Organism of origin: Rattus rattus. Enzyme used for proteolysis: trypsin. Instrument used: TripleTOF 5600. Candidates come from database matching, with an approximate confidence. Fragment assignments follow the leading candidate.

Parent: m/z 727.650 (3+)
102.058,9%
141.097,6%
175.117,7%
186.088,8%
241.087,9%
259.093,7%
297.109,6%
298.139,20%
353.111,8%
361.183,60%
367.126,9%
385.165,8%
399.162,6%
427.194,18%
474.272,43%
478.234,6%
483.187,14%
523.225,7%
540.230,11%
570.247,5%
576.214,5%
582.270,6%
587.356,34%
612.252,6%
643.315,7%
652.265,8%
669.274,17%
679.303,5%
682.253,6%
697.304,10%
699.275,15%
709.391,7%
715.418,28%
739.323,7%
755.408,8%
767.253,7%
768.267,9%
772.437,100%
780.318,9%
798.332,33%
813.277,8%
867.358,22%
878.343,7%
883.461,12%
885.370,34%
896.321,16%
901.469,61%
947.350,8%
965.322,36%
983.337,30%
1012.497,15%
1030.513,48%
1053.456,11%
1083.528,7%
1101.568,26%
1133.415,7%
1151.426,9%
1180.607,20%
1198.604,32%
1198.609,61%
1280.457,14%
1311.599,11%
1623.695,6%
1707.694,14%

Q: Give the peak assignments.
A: 175.117 is y1 +R | 361.183 is y3 +GE | 474.272 is y4 +L | 587.356 is y5 +L | 715.418 is y6 +Q | 772.437 is y7 +G | 901.469 is y8 +E | 1030.513 is y9 +E | 1101.568 is y10 +A | 1198.604 is y11 +P | 643.315 is y12 2+ +S | 767.253 is b7 | 983.337 is b9 +ES | 1151.426 is b11 +PA | 1280.457 is b12 +E | 1707.694 is b16 | 755.408 is y7-NH3 | 883.461 is y8-H2O | 1012.497 is y9-H2O | 1083.528 is y10-H2O | 1180.607 is y11-H2O | 669.274 is b7-H3PO4 | 798.332 is b8-H3PO4 | 885.370 is b9-H3PO4 | 965.322 is b9-H2O | 1053.456 is b11-H3PO4 | 1133.415 is b11-H2O | 186.088 is int. GQ | 259.093 is int. EE | 298.139 is int. PAE

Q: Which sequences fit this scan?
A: VAQS[Phospho]DGEESPAEEGQLLGER, 0.98

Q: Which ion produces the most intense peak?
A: m/z 772.437 = y7; the last 7 residues (GQLLGER), charge 1+.

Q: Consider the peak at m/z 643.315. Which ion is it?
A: That's y12 2+ at m/z 643.315, in other words the last 12 residues (SPAEEGQLLGER), charge 2+.

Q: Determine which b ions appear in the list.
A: b7, b9, b11, b12 and b16.